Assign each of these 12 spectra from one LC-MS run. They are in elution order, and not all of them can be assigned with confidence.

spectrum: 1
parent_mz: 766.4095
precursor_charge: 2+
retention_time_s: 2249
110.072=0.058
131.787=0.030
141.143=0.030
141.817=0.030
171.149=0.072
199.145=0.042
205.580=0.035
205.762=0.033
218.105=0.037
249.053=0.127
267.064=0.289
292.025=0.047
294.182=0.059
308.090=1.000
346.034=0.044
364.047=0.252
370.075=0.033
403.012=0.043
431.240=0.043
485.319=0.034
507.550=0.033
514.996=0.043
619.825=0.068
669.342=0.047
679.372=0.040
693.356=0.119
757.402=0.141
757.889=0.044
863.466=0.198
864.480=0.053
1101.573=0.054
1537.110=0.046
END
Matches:
  VVAQPRPDHTHFK [very likely, 90%]
Fragment annotation: 110.07: imm. H, 171.15: a2, 199.15: b2, 294.18: y2, 431.24: y3, 619.83: b11²⁺, 669.34: y5, 693.36: b12²⁺, 757.40: precursor-H2O²⁺, 757.89: precursor-NH3²⁺, 863.47: b8, 1101.57: b10

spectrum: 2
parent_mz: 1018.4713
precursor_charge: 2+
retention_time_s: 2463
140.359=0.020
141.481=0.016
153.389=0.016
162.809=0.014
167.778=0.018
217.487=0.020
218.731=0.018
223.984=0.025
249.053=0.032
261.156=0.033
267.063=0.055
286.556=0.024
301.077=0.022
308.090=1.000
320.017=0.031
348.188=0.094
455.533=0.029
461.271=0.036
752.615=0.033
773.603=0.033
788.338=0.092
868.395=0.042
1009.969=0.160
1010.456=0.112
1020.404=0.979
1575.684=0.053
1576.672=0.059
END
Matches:
  GTRGEHTESEGGVYDISNK [toss-up, 60%]
Fragment annotation: 261.16: y2, 348.19: y3, 461.27: y4, 788.34: b15²⁺, 868.40: b8

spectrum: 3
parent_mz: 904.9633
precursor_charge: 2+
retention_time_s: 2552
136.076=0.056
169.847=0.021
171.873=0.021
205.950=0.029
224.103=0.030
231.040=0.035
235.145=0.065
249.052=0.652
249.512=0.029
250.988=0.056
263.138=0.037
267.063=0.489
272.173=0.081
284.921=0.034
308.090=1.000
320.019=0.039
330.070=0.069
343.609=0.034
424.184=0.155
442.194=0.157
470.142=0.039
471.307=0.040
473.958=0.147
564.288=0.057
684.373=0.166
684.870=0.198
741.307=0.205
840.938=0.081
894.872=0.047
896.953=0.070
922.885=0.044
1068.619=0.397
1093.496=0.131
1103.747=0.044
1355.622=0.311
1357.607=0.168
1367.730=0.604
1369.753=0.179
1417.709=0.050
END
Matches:
  AGPSEPSDPSQSVVAKPR [very likely, 90%]
Fragment annotation: 272.17: y2, 424.18: b5-H2O, 442.19: b5, 471.31: y4, 684.37: y13²⁺, 684.87: y13²⁺ iso1, 741.31: b8, 840.94: y16²⁺, 1068.62: y10, 1367.73: y13

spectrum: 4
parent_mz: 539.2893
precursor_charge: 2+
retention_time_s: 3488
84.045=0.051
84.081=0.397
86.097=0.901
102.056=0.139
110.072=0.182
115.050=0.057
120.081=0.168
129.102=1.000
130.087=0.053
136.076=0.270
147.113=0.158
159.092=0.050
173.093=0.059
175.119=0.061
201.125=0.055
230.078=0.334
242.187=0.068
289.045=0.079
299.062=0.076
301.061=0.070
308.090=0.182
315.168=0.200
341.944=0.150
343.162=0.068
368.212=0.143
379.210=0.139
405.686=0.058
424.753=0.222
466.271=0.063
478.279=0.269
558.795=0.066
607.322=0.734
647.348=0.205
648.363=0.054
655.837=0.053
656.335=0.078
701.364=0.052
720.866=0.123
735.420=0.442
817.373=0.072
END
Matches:
  GGDLKEVFGR [near certain, 99%]
Fragment annotation: 84.05: imm. E-H2O, 84.08: imm. K-NH3, 86.10: imm. L/I, 102.06: imm. E, 115.05: b2, 120.08: imm. F, 175.12: y1, 230.08: b3, 242.19: int(LK), 315.17: a4, 343.16: b4, 368.21: y6²⁺, 379.21: y3, 424.75: y7²⁺, 478.28: y4, 607.32: y5, 735.42: y6

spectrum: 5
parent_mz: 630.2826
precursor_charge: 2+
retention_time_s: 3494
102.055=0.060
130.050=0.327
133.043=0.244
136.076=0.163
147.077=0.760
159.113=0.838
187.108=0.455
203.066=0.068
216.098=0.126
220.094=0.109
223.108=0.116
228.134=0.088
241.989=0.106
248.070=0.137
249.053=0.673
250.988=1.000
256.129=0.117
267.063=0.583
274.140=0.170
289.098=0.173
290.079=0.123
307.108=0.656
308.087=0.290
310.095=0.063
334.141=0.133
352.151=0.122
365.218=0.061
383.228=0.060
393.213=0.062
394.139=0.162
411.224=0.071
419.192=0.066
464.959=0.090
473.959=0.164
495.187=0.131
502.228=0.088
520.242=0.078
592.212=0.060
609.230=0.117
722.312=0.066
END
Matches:
  SVSYTLNTSC[Carbamidomethyl]Q [near certain, 99%]
Fragment annotation: 130.05: y1-NH3, 133.04: imm. C(cam), 136.08: imm. Y, 147.08: y1, 159.11: a2, 187.11: b2, 216.10: int(NT), 228.13: int(LN), 248.07: int(SC[Carbamidomethyl]), 256.13: b3-H2O, 274.14: b3, 289.10: y2-H2O, 290.08: y2-NH3, 307.11: y2, 334.14: int(SYT-H2O), 352.15: int(SYT), 394.14: y3, 419.19: b4-H2O, 495.19: y4, 520.24: b5-H2O, 609.23: y5, 722.31: y6

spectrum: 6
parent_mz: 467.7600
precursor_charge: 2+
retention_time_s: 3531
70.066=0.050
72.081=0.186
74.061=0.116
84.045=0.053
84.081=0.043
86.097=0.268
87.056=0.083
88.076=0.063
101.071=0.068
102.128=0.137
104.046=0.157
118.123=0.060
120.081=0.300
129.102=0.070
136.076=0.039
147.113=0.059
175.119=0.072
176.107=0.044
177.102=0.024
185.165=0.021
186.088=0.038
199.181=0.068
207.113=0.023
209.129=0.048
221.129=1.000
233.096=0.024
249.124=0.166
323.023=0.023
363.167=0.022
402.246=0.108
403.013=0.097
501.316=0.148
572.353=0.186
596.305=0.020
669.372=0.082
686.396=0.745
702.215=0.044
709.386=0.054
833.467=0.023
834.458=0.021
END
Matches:
  TFNAVNLR [near certain, 99%]
Fragment annotation: 72.08: imm. V, 74.06: a1, 86.10: imm. L/I, 87.06: imm. N, 120.08: imm. F, 175.12: y1, 186.09: int(NA), 221.13: a2, 249.12: b2, 363.17: b3, 402.25: y3, 501.32: y4, 572.35: y5, 669.37: y6-NH3, 686.40: y6, 833.47: y7

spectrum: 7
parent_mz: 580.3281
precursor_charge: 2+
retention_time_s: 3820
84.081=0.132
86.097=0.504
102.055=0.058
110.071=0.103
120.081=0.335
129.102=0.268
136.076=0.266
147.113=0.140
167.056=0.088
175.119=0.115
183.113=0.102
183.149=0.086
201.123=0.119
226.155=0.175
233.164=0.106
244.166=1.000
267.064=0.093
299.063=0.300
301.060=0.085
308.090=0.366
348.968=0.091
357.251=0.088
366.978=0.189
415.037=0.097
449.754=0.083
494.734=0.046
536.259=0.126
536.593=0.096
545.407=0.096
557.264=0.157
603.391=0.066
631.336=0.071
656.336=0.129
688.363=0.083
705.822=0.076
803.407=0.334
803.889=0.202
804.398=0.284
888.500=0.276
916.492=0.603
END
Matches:
  GREVDVFLPK [near certain, 99%]
Fragment annotation: 84.08: imm. K-NH3, 86.10: imm. L/I, 102.06: imm. E, 120.08: imm. F, 129.10: y1-H2O, 147.11: y1, 226.16: y2-H2O, 244.17: y2, 357.25: y3, 557.26: b5, 603.39: y5, 656.34: b6, 803.41: b7, 888.50: a8, 916.49: b8

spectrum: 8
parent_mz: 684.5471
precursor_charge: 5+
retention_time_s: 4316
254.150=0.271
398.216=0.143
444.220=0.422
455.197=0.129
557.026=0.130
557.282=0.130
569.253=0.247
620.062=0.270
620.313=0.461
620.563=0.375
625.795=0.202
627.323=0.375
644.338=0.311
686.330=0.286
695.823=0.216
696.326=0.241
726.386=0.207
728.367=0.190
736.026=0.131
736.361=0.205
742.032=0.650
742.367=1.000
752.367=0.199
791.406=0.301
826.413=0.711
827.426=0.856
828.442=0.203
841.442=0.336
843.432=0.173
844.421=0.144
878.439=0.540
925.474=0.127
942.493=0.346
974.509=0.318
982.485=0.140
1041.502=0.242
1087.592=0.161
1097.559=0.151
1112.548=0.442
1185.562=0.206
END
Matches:
  VDGNKVDLTPGVPYSHTAHDVELFTVTQHNK [very likely, 90%]
Fragment annotation: 254.15: int(PGV), 398.22: y3, 627.32: y5, 726.39: y6, 728.37: b7, 742.03: y19³⁺, 742.37: y19³⁺ iso1, 826.41: y22³⁺, 841.44: b8, 925.47: b9-NH3, 942.49: b9, 974.51: y8, 982.49: y17²⁺, 1087.59: y9, 1112.55: y19²⁺

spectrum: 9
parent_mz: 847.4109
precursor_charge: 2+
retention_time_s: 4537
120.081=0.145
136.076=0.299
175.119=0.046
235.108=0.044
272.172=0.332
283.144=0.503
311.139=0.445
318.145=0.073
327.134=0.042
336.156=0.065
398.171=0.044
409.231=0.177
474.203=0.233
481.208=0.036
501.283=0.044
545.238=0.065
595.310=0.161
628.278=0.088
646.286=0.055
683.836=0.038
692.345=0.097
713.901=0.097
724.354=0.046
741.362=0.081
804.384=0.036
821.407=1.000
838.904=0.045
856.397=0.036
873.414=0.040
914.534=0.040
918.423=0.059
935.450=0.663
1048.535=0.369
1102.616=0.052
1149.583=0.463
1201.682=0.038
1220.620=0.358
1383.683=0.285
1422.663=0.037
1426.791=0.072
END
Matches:
  FYYATLNPEWHPR [near certain, 99%]
Fragment annotation: 120.08: imm. F, 136.08: imm. Y, 175.12: y1, 235.11: int(YA), 272.17: y2, 283.14: a2, 311.14: b2, 318.15: int(YAT-H2O), 327.13: int(YY), 336.16: int(YAT), 398.17: int(YYA), 409.23: y3, 474.20: b3, 545.24: b4, 595.31: y4, 628.28: b5-H2O, 646.29: b5, 683.84: y11-NH3²⁺, 692.35: y11²⁺, 724.35: y5, 741.36: b6-H2O, 804.38: y6-NH3, 821.41: y6, 838.90: precursor-NH3²⁺, 856.40: b7-NH3, 873.41: b7, 918.42: y7-NH3, 935.45: y7, 1048.54: y8, 1149.58: y9, 1220.62: y10, 1383.68: y11

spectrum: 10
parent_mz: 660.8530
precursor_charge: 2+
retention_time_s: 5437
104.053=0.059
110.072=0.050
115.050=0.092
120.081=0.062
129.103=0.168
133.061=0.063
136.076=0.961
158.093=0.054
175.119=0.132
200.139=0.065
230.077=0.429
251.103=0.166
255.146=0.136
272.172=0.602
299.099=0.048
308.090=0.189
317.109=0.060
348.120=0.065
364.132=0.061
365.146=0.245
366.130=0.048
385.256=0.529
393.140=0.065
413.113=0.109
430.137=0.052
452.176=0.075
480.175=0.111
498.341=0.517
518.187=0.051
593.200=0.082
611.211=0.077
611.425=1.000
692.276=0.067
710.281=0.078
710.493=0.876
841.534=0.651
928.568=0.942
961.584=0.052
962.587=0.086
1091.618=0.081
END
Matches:
  GGDYSMVILLPR [near certain, 99%]
Fragment annotation: 104.05: imm. M, 115.05: b2, 136.08: imm. Y, 158.09: y1-NH3, 175.12: y1, 230.08: b3, 251.10: int(YS), 255.15: y2-NH3, 272.17: y2, 348.12: int(DYS-H2O), 365.15: a4, 366.13: int(DYS), 385.26: y3, 393.14: b4, 452.18: a5, 480.18: b5, 498.34: y4, 593.20: b6-H2O, 611.21: b6, 611.43: y5, 692.28: b7-H2O, 710.28: b7, 710.49: y6, 841.53: y7, 928.57: y8

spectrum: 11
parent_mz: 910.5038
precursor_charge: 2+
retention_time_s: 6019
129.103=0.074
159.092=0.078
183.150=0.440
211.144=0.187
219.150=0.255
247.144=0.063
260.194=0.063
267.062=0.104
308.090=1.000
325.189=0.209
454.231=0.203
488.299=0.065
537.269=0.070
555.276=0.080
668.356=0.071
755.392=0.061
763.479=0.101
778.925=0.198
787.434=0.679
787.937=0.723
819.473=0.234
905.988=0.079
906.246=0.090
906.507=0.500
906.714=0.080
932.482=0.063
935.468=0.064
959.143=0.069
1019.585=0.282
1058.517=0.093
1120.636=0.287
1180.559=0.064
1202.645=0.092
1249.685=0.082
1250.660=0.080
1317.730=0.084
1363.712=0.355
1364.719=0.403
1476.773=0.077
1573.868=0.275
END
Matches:
  FVPINETISGFNQILK [near certain, 99%]
Fragment annotation: 129.10: y1-H2O, 183.15: int(PI-CO), 211.14: int(PI), 219.15: a2, 247.14: b2, 260.19: y2, 325.19: int(PIN), 454.23: int(PINE), 555.28: int(PINET), 778.93: y14-NH3²⁺, 787.43: y14²⁺, 787.94: y14²⁺ iso1, 819.47: y7, 906.51: y8, 1019.59: y9, 1120.64: y10, 1249.69: y11, 1363.71: y12, 1364.72: y12 iso1, 1573.87: y14

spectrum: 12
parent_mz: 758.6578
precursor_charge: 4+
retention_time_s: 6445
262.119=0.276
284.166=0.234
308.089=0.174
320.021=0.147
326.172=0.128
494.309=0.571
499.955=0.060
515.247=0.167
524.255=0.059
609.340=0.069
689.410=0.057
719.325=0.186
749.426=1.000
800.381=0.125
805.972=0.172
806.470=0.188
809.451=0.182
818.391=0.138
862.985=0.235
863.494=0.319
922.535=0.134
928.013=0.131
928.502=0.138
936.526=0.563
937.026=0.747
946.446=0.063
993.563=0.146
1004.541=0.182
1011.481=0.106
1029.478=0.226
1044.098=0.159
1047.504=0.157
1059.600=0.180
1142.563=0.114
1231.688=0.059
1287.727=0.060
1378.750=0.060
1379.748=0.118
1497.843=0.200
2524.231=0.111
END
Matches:
  TSLGTGSDVQTIFNLPIDLHLTVDPIHK [near certain, 99%]
Fragment annotation: 262.12: int(FN), 284.17: b3-H2O, 326.17: int(PID), 494.31: y4, 499.96: y13³⁺, 609.34: y5, 719.33: b8, 749.43: y13²⁺, 800.38: b9-H2O, 805.97: y14²⁺, 806.47: y14²⁺ iso1, 809.45: y7, 818.39: b9, 862.99: y15²⁺, 863.49: y15²⁺ iso1, 922.54: y8, 928.01: y16-NH3²⁺, 936.53: y16²⁺, 937.03: y16²⁺ iso1, 946.45: b10, 1029.48: b11-H2O, 1047.50: b11, 1059.60: y9, 1142.56: b12-H2O, 1287.73: y11, 1497.84: y13

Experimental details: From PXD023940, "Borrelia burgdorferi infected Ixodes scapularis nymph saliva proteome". The study identifies saliva proteins secreted by Ixodes scapularis nymph ticks, uninfected or infected with Borrelia burgdorferi, to find candidates linked to Lyme disease transmission. Saliva was collected non-invasively from unfed nymphs, from nymphs fed on rabbits every 12 h through 72 h, and from replete-fed nymphs. Each time point was analysed by LC-MS/MS in triplicate. The sample: organism: Ixodes scapularis; material: saliva. The sample was digested using trypsin. The data come from Q Exactive.